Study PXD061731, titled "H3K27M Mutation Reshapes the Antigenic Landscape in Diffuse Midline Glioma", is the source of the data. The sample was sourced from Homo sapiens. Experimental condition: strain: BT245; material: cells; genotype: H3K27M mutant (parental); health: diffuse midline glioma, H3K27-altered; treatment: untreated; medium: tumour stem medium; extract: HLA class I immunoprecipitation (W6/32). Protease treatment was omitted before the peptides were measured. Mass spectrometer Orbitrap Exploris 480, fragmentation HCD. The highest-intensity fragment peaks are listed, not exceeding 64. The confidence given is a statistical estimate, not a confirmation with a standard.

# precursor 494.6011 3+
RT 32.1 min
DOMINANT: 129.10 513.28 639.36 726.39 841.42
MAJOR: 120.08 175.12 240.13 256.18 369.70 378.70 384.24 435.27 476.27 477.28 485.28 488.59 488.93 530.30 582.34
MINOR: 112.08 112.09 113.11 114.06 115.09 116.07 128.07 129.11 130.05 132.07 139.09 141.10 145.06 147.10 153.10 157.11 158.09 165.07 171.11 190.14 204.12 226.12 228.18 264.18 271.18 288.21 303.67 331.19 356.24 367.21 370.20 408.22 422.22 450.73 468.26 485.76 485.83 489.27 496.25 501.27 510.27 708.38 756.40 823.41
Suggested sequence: RVQEKDSGFFLR, 0.99
Modified residues: none; Formula: C66H104N20O19; Calculated mass: 1480.7787 Da; Precursor error: +1.9 ppm; Explained intensity: 64%; Protein's organism: Homo sapiens; Measured neutral mass: 1480.781 Da; Order taken from the database: R1-V2
Fragment matches:
175.12 y1
288.21 y2
435.27 y3
582.34 y4
639.36 y5
726.39 y6
841.42 y7
256.18 b2
384.24 b3
513.28 b4
756.40 b6
378.70 b6(2+)
422.22 b7(2+)
450.73 b8(2+)
157.11 y1-H2O
158.09 y1-NH3
271.18 y2-NH3
708.38 y6-H2O
823.41 y7-H2O
120.08 b2-NH3(2+)
367.21 b3-NH3
496.25 b4-NH3
369.70 b6-H2O(2+)
370.20 b6-NH3(2+)
129.11 a1
228.18 a2
356.24 a3
485.28 a4
488.59 parent-H2O(3+)
488.93 parent-NH3(3+)
145.06 internal SG
112.09 imm R-NH3